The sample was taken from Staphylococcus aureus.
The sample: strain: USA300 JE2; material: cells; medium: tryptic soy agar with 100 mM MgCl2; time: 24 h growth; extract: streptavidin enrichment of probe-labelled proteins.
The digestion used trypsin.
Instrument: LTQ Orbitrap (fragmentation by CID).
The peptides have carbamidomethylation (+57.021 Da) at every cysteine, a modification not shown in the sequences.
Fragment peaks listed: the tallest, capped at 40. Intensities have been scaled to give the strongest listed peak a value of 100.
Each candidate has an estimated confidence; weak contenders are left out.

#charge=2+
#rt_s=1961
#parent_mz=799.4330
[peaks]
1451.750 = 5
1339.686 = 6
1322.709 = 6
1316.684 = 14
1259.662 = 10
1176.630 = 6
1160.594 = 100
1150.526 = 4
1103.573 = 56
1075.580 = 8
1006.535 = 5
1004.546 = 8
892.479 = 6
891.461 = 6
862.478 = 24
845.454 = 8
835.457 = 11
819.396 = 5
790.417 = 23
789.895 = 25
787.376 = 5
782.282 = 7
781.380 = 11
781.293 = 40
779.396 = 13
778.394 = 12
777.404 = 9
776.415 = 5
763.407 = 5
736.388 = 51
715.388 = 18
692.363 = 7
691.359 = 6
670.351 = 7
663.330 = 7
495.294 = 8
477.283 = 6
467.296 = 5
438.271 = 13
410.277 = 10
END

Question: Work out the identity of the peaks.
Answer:
mz,ion
736.388,y6
835.457,y7 +V
1103.573,y10 +PGN
1160.594,y11 +G
1259.662,y12 +V
1316.684,y13 +G
715.388,y14^2+ +L
438.271,b5
495.294,b6 +G
763.407,b9 +PGN
862.478,b10 +V
1322.709,b14
1451.750,b15 +E
477.283,b6-H2O
845.454,b10-NH3
410.277,a5
467.296,a6

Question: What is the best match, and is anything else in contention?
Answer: PALGVGPGNVPSYIEK
Probability: 0.99
Close rivals: none in contention

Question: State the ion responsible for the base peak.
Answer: m/z 1160.594: y11, the last 11 residues (GPGNVPSYIEK), charge 1+.

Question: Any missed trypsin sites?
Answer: No missed cleavages.

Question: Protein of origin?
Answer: Aldehyde-alcohol dehydrogenase (adhE, A0A811I4C6), residues 220 to 235; number of other genes with the same peptide: 4.

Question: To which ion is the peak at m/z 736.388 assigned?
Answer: Identity of m/z 736.388: y6 - the last 6 residues (PSYIEK), charge 1+.